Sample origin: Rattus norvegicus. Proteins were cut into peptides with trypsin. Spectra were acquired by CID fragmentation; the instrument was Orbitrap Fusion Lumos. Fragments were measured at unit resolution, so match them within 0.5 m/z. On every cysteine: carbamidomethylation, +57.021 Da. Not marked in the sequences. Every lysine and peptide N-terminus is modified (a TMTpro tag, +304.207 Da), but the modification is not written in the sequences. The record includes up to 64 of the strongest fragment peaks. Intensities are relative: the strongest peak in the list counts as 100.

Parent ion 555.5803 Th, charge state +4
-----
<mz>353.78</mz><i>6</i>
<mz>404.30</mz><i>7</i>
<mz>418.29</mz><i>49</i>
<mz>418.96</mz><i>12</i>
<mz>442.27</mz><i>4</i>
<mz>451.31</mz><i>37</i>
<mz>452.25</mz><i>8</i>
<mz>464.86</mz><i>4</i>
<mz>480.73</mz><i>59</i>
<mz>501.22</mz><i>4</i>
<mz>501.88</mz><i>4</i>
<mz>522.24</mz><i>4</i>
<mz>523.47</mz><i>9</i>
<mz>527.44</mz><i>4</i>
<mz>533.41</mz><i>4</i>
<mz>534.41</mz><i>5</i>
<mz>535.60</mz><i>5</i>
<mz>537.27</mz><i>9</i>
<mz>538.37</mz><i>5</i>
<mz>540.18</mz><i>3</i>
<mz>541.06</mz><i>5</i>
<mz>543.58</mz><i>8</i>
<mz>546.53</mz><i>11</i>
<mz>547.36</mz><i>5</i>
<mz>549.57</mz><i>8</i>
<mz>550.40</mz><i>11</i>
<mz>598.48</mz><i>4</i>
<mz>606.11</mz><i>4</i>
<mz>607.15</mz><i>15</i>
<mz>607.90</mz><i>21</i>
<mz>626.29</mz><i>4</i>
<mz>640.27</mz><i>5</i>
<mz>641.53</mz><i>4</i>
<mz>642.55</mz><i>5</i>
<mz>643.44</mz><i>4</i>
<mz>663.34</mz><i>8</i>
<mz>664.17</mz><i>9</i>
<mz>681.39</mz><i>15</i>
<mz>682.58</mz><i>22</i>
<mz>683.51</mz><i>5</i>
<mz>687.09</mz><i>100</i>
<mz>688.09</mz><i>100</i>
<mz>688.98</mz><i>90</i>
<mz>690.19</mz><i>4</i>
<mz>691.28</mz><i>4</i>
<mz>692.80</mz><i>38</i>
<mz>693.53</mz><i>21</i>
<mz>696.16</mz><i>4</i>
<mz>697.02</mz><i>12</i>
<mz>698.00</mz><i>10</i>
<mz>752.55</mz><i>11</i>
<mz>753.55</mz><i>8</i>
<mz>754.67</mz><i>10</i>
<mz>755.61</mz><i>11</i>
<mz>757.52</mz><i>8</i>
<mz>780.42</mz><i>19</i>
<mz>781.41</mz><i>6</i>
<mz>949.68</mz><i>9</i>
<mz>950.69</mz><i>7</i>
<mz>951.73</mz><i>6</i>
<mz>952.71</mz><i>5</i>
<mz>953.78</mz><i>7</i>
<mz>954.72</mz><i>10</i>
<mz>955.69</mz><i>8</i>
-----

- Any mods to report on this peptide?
  Nope.

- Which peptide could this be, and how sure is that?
  VFNDKGDEVKR
Confidence in the match: very high, 98%

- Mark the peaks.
  - 404.30: b1
- 418.29: y4++
- 480.73: y7+++
- 523.47: a2
- 533.41: b2-H2O
- 607.15: b5++
- 682.58: b10+++
- 692.80: b7++
- 757.52: b8++
- 780.42: b4
- 781.41: b4 iso1

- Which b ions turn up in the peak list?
  b1, b4, b5, b7, b8 and b10.

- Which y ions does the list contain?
  y4 and y7.

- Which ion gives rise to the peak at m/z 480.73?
  m/z 480.73 is y7+++: the last 7 residues (KGDEVKR), charge 3+.